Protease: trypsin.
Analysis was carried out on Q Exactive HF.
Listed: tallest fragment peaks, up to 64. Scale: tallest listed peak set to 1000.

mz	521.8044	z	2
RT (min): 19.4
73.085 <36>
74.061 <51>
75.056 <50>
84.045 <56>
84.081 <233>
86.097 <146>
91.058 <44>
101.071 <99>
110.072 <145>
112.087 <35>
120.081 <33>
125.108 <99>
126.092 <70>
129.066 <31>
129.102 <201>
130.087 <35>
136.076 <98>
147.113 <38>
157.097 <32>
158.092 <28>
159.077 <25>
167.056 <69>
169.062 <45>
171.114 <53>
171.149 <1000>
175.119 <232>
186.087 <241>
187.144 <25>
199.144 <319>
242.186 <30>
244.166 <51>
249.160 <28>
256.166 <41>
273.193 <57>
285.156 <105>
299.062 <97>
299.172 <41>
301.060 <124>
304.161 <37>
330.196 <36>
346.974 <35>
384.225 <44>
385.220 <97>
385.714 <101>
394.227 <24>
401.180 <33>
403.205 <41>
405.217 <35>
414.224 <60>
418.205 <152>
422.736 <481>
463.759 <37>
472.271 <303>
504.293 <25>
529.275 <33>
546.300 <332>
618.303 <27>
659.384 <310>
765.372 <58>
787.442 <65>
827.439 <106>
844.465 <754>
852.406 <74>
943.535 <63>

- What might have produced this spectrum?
  VVGQIKNER (confident, 99%)

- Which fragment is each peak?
  84.045 E-H2O immonium | 84.081 K-NH3 immonium | 86.097 L/I immonium | 101.071 Q immonium | 112.087 R-NH3 immonium | 129.102 int VG-CO | 157.097 int VG | 158.092 y1-NH3 | 171.149 a2 | 175.119 y1 | 186.087 int GQ | 199.144 b2 | 242.186 int IK | 256.166 b3 | 285.156 int VGQ | 299.172 int GQI | 304.161 y2 | 330.196 y5++ | 384.225 b4 | 385.220 y6-H2O++ | 385.714 y6-NH3++ | 394.227 y6++ | 401.180 y3-NH3 | 414.224 y7-NH3++ | 418.205 y3 | 422.736 y7++ | 463.759 y8-NH3++ | 472.271 y8++ | 529.275 y4-NH3 | 546.300 y4 | 659.384 y5 | 787.442 y6 | 827.439 y7-NH3 | 844.465 y7 | 943.535 y8

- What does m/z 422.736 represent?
  Ion y7++ is the peak at m/z 422.736: the last 7 residues (GQIKNER), charge 2+.